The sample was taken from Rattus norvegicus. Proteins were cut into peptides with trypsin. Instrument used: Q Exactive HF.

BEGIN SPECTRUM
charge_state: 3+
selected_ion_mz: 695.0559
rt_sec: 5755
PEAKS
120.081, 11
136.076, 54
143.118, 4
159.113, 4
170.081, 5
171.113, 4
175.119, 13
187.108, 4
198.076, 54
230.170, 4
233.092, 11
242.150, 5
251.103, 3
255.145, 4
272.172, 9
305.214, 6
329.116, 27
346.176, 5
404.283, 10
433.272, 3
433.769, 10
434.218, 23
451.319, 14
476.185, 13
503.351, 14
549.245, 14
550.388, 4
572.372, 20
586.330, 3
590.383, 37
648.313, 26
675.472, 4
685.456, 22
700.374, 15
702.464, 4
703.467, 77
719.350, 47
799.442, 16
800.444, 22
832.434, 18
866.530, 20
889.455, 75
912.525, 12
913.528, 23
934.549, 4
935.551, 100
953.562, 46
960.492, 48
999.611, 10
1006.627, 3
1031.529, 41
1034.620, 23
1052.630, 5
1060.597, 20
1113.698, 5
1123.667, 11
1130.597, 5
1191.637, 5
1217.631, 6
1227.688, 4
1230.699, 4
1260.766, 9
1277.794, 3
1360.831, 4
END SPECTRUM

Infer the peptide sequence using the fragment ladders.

Precursor neutral mass is 2082.146 Da (m/z 695.0559, charge state 3+).

y ions, from the C-terminus, starting at water plus a proton (19.018):
y1 175.119: +156.101 = R
y3 434.218: +259.099 = possibly C(+57.02) + V, or M + Q (order not shown)
y4 549.245: +115.027 = D
y5 648.313: +99.068 = V
y6 719.350: +71.037 = A
y7 832.434: +113.084 = L/I
y8 889.455: +57.021 = G
y9 960.492: +71.037 = A
y10 1031.529: +71.037 = A
y11 1130.597: +99.068 = V
y12 1217.631: +87.034 = S
How far from the last y ion to MH+? 865.52 = a gap of unknown composition

b series (read from the N-terminus; start 1.007, a proton):
b1 404.283: +403.276 = V with the terminal +304.21
b2 503.351: +99.068 = V
b3 590.383: +87.032 = S
b4 703.467: +113.084 = L/I
b5 866.530: +163.063 = Y
b6 953.562: +87.032 = S
b7 1052.630: +99.068 = V
b8 1123.667: +71.037 = A

Combined: [TMTpro]-VVSLYSVAAGLAVD<259.099>R. These steps give only the mass of each gap. Each L may be isoleucine.

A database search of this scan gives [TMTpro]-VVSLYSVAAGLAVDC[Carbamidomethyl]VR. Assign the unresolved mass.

Gap 259.099 -> C[Carbamidomethyl]V (259.099)
Peptide mass: 2082.147 Da (calculated).

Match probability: 99%
Fragment annotation: b6-18 (935.551); b4 (703.467); y8 (889.455); imm. Y (136.076); y9 (960.492); y6 (719.350); b6 (953.562); y10 (1031.529); b3 (590.383); y5 (648.313); b7-18 (1034.620); y3 (434.218); b4-18 (685.456); b5 (866.530); b3-18 (572.372); y7 (832.434); y4 (549.245); b2 (503.351); y1 (175.119); b8 (1123.667); internal YS-18 (233.092); b1 (404.283); y12 (1217.631); intact tag (305.214); y11 (1130.597); internal VAA (242.150); b7 (1052.630); internal VA-28 (143.118); internal VA (171.113); a4 (675.472); internal VS-28 (159.113); internal VS (187.108); internal YS (251.103)